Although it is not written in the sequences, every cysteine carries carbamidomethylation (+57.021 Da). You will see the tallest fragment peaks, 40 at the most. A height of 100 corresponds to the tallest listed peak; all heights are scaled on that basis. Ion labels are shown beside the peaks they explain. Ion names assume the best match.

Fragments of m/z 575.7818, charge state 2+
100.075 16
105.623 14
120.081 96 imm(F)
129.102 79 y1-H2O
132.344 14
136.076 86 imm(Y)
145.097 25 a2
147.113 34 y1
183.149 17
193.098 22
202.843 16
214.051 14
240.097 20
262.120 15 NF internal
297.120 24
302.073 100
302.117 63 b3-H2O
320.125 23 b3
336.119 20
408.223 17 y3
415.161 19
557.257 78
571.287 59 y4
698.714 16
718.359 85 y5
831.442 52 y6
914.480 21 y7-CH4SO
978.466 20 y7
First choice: ATM[+15.9949]LFYNFK
Conf.: 99%
Modified residues: oxidation on M3
Elemental formula: C55H79N11O14S
Precursor mass error: -3.3 ppm
Matched intensity: 63%
Bonds covered: 6 of 8
Species: Liquorilactobacillus hordei
Neutral mass: 1149.549 Da
Residues whose order the peaks leave open: A1-T2, N7-F8

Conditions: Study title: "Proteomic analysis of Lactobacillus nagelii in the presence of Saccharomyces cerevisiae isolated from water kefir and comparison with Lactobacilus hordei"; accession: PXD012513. Cultures TCA-precipitated, acetone washed, urea lysis with glass-bead disruption, DTT reduction, chloroacetamide alkylation, trypsin digestion, C18 desalting; nanoLC C18 120 min gradient on Q Exactive HF, data-dependent HCD, label-free. The sample: organism: Liquorilactobacillus hordei; strain: TMW 1.1822; material: whole culture cells; treatment: none (single culture); time: 10 hour; medium: water kefir medium. The digest was prepared with trypsin. For these measurements the instrument was Q Exactive HF and fragmentation was done by HCD.